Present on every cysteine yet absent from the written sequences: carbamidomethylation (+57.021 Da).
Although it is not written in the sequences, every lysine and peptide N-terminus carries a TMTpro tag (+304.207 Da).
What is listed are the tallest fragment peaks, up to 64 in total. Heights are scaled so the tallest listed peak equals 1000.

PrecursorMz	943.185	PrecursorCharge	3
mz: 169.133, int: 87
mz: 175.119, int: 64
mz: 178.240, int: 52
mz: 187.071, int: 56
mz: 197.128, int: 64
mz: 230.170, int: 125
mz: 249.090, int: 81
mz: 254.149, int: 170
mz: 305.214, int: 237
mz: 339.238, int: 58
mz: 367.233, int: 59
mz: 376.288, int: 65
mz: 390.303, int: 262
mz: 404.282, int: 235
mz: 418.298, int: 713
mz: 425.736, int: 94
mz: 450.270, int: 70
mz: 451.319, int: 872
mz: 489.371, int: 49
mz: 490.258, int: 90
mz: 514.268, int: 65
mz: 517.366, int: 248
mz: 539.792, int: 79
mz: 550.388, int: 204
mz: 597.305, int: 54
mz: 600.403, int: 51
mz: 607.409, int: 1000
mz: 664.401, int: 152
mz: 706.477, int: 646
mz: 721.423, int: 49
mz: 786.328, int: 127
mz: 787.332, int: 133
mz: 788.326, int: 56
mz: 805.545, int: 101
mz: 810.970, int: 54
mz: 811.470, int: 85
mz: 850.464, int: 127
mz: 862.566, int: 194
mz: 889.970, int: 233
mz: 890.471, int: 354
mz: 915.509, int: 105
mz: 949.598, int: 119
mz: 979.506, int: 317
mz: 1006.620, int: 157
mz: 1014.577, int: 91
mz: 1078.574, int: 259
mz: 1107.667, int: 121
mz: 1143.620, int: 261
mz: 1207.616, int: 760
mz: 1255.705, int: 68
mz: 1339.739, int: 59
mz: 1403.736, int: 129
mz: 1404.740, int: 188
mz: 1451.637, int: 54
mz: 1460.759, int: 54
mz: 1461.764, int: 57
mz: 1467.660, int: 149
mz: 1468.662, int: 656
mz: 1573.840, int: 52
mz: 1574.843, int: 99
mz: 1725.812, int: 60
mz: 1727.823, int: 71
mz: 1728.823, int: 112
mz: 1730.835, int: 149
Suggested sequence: VIM[Oxidation]GEEVEPVGLM[Oxidation]TGSGVVGVK
Confidence: 0.99
PTMs: oxidation on M3 and oxidation on M13
Calculated monoisotopic mass: 2826.5368 Da
Bond coverage: 20 of 21
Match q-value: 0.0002
Protein match: Multifunctional protein CAD (CAD, P27708)
Location: 1241-1262
Organism: Homo sapiens
Measured neutral mass: 2826.533 Da
Residues whose order the peaks leave open: P9-V10
Fragment ions: 451.319 (y1), 550.388 (y2), 607.409 (y3), 706.477 (y4), 805.545 (y5), 862.566 (y6), 949.598 (y7), 1006.620 (y8), 1107.667 (y9), 810.970 (y14++), 404.282 (b1), 517.366 (b2), 664.401 (b3), 721.423 (b4), 850.464 (b5), 979.506 (b6), 1078.574 (b7), 1207.616 (b8), 1403.736 (b10), 1460.759 (b11), 1573.840 (b12), 600.403 (b3-CH4SO), 915.509 (b6-CH4SO), 1014.577 (b7-CH4SO), 1143.620 (b8-CH4SO), 1339.739 (b10-CH4SO), 376.288 (a1), 489.371 (a2), 169.133 (internal PV-CO), 187.071 (internal GE), 197.128 (internal PV), 249.090 (internal M[Oxidation]T), 254.149 (internal PVG), 367.233 (internal PVGL), 514.268 (internal PVGLM[Oxidation]), 305.214 (cleaved tag), 811.470 (y14++ M+1), 1404.740 (b10 M+1), 1461.764 (b11 M+1)

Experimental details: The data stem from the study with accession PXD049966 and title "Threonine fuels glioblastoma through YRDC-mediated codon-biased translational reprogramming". The sample comes from Homo sapiens. Sample details: strain: GSC456; material: glioblastoma stem cells; health: glioblastoma; fraction: 04. The protein sample was treated with trypsin for digestion. The measurements used Orbitrap Fusion Lumos as the mass spectrometer and HCD for fragmentation.